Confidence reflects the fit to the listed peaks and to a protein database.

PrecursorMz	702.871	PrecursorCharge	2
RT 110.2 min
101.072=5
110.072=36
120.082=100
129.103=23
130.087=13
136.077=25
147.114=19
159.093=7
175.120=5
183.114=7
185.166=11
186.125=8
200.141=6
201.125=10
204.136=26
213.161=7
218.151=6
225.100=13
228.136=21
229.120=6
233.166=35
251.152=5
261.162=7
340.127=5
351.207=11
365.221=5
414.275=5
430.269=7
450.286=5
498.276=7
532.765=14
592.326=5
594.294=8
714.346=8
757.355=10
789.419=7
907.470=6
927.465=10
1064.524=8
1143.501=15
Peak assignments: 147.114 = y1 | 204.136 = y2 | 351.207 = y3 | 498.276 = y4 | 714.346 = y6 | 927.465 = y8 | 1064.524 = y9 | 532.765 = y9²⁺ | 228.136 = b2 | 592.326 = b5 | 907.470 = b8 | 129.103 = y1-H2O | 130.087 = y1-NH3 | 186.125 = y2-H2O | 200.141 = a2 | 183.114 = int(VT-H2O) | 201.125 = int(VT) | 251.152 = int(LH) | 110.072 = immonium H | 120.082 = immonium F
Match: INLHNVTDFFGK [99%]
Modified residues: none | Chemical formula: C65H97N17O18 | Calculated monoisotopic mass: 1403.7197 Da | Share of listed intensity explained: 64% | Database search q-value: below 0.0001 | Protein: Mitochondrial aspartate-glutamate transporter AGC1 (AGC1, Q5AL11) | Position in protein: 196-207 | Neutral mass: 1403.727 Da | Residues whose order the peaks leave open: I1-N2, T7-D8
Further peaks fit a co-eluting peptide: LFGDDVYNDFAK (2+, m/z 702.33): 218.151 = y2 | 261.162 = b2 | 365.221 = y3 | 594.294 = y5 | 757.355 = y6 | 1143.501 = y10

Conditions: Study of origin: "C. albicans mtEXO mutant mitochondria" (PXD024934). Derived from Candida albicans. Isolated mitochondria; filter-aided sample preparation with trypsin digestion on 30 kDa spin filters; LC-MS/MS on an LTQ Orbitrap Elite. Experimental condition: material: isolated mitochondria; extract: FASP trypsin digest. Digest: trypsin. MS2 spectra: HCD, acquired on LTQ Orbitrap Elite.